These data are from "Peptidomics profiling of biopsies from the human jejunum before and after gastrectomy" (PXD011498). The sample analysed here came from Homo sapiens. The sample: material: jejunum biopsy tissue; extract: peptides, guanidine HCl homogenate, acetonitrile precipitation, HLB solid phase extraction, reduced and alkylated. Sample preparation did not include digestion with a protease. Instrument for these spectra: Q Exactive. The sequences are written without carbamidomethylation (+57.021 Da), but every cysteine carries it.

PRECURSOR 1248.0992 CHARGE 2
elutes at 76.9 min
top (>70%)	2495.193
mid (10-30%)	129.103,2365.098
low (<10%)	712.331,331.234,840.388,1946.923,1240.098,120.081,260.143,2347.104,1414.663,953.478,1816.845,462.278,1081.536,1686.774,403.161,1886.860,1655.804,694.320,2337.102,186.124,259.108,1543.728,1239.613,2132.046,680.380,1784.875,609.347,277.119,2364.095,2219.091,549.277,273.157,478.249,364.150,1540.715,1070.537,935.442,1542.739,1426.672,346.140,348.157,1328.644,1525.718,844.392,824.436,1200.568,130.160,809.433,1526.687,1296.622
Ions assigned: 120.08 -> Imm-F, 259.11 -> b2-H2O, 273.16 -> internal SGK, 277.12 -> b2, 331.23 -> y3, 346.14 -> b3-H2O, 348.16 -> internal FEA, 364.15 -> b3, 403.16 -> b4-H2O, 462.28 -> y4, 478.25 -> internal AFMK, 609.35 -> y5, 680.38 -> y6, 694.32 -> b6-H2O, 712.33 -> b6, 809.43 -> y7, 840.39 -> b7, 953.48 -> b8, 1070.54 -> y9, 1081.54 -> b9, 1296.62 -> b11, 1414.66 -> y12, 1525.72 -> y13-NH3, 1542.74 -> y13, 1655.80 -> y14, 1686.77 -> b14, 1886.86 -> b16, 1946.92 -> y16, 2132.05 -> y18, 2219.09 -> y19, 2347.10 -> b20-NH3, 2364.10 -> b20, 2495.19 -> precursor
Peptide: (ac)-SFSGKYQLQSQENFEAFMKAI (0.99)
Molecular formula: C113H167N27O35S | Monoisotopic mass: 2494.1839 Da | Error: -0.0 ppm | Intensity explained: 75% | From protein: Fatty acid-binding protein, liver (FABP1, P07148) | Location: 2-22 | Neutral mass: 2494.184 Da